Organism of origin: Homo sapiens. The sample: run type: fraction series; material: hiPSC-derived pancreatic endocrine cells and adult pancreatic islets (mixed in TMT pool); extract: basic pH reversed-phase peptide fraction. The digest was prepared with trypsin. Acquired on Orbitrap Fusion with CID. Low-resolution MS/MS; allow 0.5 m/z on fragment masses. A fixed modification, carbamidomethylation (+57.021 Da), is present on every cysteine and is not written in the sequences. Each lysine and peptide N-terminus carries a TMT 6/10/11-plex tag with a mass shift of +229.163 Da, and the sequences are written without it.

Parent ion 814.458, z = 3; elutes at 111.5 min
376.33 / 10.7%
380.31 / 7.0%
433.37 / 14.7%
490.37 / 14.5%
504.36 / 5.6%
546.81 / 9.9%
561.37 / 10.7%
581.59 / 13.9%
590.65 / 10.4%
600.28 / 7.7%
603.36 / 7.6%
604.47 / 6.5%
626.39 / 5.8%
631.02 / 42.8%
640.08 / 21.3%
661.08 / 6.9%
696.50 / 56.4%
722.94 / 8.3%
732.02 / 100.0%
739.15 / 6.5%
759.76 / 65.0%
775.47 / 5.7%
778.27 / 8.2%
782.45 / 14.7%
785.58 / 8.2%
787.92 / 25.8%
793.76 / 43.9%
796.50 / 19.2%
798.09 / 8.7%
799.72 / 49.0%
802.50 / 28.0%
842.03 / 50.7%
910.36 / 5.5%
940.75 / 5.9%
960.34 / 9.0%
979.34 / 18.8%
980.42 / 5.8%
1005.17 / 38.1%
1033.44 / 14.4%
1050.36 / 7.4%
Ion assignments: 376.33 -> y1, 380.31 -> y6^2, 433.37 -> y2, 490.37 -> y8^2, 504.36 -> y3, 546.81 -> b8^2, 561.37 -> y4, 590.65 -> b9^2, 631.02 -> b10-H2O^2, 640.08 -> b10^2, 696.50 -> b11^2, 722.94 -> b12-H2O^2, 732.02 -> b12^2, 842.03 -> b14^2, 1005.17 -> b18^2, 1033.44 -> b19^2 or y9-NH3
Candidate sequences: {"HLLEGQNASVLAYGPTGAGK": 0.99}
Chemical formula: C103[13C]8H179N27[15N]2O32
Intensity explained: 52%
Cleavages seen: 10 of 19
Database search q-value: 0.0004
From protein: Kinesin-like protein KIF22 (KIF22, Q14807)
Residues: 114-133
Protein's organism: Homo sapiens
Residues whose order the peaks leave open: H1-A8, Y13-G14, P15-T16